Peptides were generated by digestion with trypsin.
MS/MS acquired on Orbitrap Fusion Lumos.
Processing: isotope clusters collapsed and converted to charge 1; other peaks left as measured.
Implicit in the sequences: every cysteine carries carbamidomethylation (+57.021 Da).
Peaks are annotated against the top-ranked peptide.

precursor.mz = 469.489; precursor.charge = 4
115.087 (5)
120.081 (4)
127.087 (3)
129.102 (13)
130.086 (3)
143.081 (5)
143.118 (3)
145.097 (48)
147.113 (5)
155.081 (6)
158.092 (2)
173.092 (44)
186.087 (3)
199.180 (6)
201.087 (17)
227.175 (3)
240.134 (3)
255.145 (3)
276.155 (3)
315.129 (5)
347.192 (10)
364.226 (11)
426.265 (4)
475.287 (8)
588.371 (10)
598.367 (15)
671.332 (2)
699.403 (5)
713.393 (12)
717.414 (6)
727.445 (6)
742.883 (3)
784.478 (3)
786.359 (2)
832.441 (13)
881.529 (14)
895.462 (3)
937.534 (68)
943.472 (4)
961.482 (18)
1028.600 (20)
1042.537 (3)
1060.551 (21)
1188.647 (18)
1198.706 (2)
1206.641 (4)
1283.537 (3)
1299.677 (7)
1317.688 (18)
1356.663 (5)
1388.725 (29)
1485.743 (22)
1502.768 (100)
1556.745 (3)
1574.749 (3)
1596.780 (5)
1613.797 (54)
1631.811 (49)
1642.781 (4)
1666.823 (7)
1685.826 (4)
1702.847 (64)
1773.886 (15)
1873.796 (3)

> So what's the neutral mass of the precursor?
It comes to 1873.927 Da, via (m/z − 1.00728) × 4.

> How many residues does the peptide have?
Length: 17 residues.

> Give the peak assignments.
[(115.09, "internal-AA-CO"), (129.10, "y1-H2O"), (130.09, "y1-NH3"), (143.08, "internal-AA"), (145.10, "a2"), (147.11, "y1"), (155.08, "b2-H2O"), (158.09, "internal-NA-CO"), (173.09, "b2"), (186.09, "internal-NA"), (201.09, "internal-AE"), (276.16, "y2"), (315.13, "internal-AEN"), (347.19, "y3"), (475.29, "y4"), (588.37, "y5"), (699.40, "y6-H2O"), (717.41, "y6"), (742.88, "y13-H2O(2+)"), (832.44, "y7"), (943.47, "y8-H2O"), (961.48, "y8"), (1042.54, "y9-H2O"), (1060.55, "y9"), (1188.65, "y10"), (1299.68, "y11-H2O"), (1317.69, "y11"), (1388.73, "y12"), (1485.74, "y13-NH3"), (1502.77, "y13"), (1613.80, "y14-H2O"), (1631.81, "y14"), (1685.83, "y15-NH3"), (1702.85, "y15"), (1773.89, "y16")]

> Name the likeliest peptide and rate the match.
TAAENAEKVEDELKAEK
ID confidence: confident

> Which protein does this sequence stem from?
Leucine-rich repeat flightless-interacting protein 2 (LRRFIP2, Q9Y608), residues 663 to 679.

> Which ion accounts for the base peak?
m/z 1502.768 = y13; the last 13 residues (NAEKVEDELKAEK), charge 1+.

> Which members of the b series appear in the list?
b2.